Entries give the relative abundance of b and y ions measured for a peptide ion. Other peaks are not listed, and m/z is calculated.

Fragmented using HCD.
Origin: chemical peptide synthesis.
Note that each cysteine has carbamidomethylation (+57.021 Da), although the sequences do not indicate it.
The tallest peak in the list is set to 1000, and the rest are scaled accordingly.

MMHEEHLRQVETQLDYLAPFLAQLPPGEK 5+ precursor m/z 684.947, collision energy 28
147.113: 54 y1
264.145: 38 y5(2+)
320.687: 19 y6(2+)
333.177: 27 y3
400.147: 21 b3
430.230: 131 y4
507.903: 18 b12(3+)
527.282: 1000 y5
550.589: 47 b13(3+)
588.284: 37 b14(3+)
596.771: 22 b9(2+)
598.837: 149 y11(2+)
626.626: 171 b15(3+)
634.356: 65 y12(2+)
640.366: 231 y6
646.305: 38 b10(2+)
680.980: 46 b16(3+)
710.827: 137 b11(2+)
718.675: 42 b17(3+)
742.354: 44 b18(3+)
761.350: 110 b12(2+)
768.425: 140 y7
825.380: 204 b13(2+)
838.451: 23 y22(3+)
839.462: 252 y8
881.922: 42 b14(2+)
939.435: 547 b15(2+)
952.546: 76 y9
1020.967: 282 b16(2+)
1077.509: 115 b17(2+)
1099.615: 38 y10
1113.028: 230 b18(2+)
1196.667: 82 y11
1235.088: 21 b20(2+)

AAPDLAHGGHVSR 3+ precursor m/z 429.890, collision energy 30
143.081: 204 b2
175.119: 69 y1
249.643: 60 y4(2+)
262.151: 74 y2
278.154: 23 y5(2+)
306.664: 110 y6(2+)
361.219: 111 y3
375.194: 667 y7(2+)
410.712: 345 y8(2+)
467.254: 455 y9(2+)
468.245: 15 b5
498.278: 50 y4
524.768: 1000 y10(2+)
555.300: 128 y5
573.294: 842 y11(2+)
608.813: 24 y12(2+)
612.321: 575 y6
749.380: 329 y7
820.417: 145 y8
933.501: 34 y9
1048.528: 26 y10

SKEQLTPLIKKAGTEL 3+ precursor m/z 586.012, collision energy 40
132.102: 800 y1
216.134: 906 b2
237.121: 41 b4(2+)
261.145: 59 y2
344.187: 252 b6(2+)
345.177: 444 b3
373.724: 44 y7(2+)
392.714: 104 b7(2+)
430.266: 150 y8(2+)
473.235: 384 b4
486.808: 79 y9(2+)
490.251: 97 y5
535.334: 566 y10(2+)
585.858: 111 y11(2+)
586.320: 301 b5
618.346: 815 y6
687.367: 392 b6
697.922: 108 b13(2+)
746.441: 1000 y7
748.446: 41 b14(2+)
859.525: 623 y8
897.504: 126 b8
972.609: 141 y9
1069.662: 554 y10
1170.709: 100 y11

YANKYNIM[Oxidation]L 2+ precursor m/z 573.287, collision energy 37
132.102: 156 y1
235.108: 748 b2
279.137: 833 y2
349.151: 206 b3
377.680: 78 b6(2+)
392.221: 109 y3
477.246: 410 b4
640.309: 338 b5
669.328: 46 y5
754.352: 1000 b6
797.423: 88 y6
867.436: 414 b7
911.466: 101 y7
982.503: 76 y8

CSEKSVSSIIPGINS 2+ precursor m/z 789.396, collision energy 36
220.093: 172 y2
248.070: 43 b2
333.177: 43 y3
377.113: 116 b3
390.198: 13 y4
487.251: 1000 y5
505.208: 84 b4
592.240: 85 b5
600.335: 49 y6
691.308: 83 b6
778.340: 45 b7
865.372: 60 b8
978.456: 127 b9
1091.540: 73 b10
1245.614: 10 b12